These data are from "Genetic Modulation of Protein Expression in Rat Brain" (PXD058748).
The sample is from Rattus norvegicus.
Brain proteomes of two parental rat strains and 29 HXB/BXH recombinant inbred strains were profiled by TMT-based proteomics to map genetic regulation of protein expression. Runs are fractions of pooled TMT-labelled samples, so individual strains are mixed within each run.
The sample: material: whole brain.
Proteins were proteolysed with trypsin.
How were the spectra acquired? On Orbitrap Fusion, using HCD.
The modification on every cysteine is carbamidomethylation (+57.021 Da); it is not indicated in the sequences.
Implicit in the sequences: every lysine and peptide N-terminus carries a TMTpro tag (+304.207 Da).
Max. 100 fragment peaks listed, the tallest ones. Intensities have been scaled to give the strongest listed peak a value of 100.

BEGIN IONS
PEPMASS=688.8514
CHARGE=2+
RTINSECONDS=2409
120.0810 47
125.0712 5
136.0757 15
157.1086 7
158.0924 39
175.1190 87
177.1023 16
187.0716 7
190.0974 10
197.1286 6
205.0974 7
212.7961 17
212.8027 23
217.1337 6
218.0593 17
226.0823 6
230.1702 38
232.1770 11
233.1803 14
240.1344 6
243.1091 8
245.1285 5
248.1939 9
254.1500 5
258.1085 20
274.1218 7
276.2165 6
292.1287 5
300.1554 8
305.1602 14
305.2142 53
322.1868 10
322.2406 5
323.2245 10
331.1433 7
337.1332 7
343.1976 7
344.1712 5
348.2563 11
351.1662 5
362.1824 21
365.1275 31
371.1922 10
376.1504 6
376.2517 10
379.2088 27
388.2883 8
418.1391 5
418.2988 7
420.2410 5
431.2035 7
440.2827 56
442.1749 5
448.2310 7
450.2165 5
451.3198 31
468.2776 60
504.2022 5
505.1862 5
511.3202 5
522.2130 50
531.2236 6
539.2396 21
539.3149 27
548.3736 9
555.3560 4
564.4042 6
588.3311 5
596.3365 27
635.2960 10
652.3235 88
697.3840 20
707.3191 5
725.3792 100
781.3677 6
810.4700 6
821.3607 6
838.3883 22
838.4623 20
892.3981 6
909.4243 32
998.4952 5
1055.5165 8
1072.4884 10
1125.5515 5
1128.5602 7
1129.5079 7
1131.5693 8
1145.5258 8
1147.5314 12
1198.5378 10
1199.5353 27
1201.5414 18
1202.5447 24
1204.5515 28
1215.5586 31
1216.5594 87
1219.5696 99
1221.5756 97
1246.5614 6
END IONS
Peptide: YAGEICGFR (prob. 0.99)
Modified residues: only the fixed ones
Mass error: +0.2 ppm
Share of listed intensity explained: 55%
Bond coverage: 8 of 8
Organism: Rattus norvegicus
Order not fixed by the main ion series: none
Matched peaks: 725.3792: b4; 652.3235: y5; 175.1190: y1; 468.2776: b1; 440.2827: a1; 305.2142: whole tag; 522.2130: y4-NH3; 120.0810: immonium F; 158.0924: y1-NH3; 909.4243: y8; 365.1275: int(CGF); 539.3149: b2; 379.2088: y3; 596.3365: b3; 838.3883: y7; 539.2396: y4; 362.1824: y3-NH3; 697.3840: a4; 838.4623: b5; 258.1085: int(AGE); 218.0593: int(CG); 177.1023: int(GF-CO); 136.0757: immonium Y; 305.1602: y2-NH3; 371.1922: int(AGEI); 322.1868: y2; 635.2960: y5-NH3; 300.1554: int(GEI); 1055.5165: b7; 187.0716: int(GE); 157.1086: y1-H2O; 205.0974: int(GF); 274.1218: int(IC); 331.1433: int(ICG); 810.4700: a5; 781.3677: y6; 821.3607: y7-NH3; 892.3981: y8-NH3; 998.4952: b6; 511.3202: a2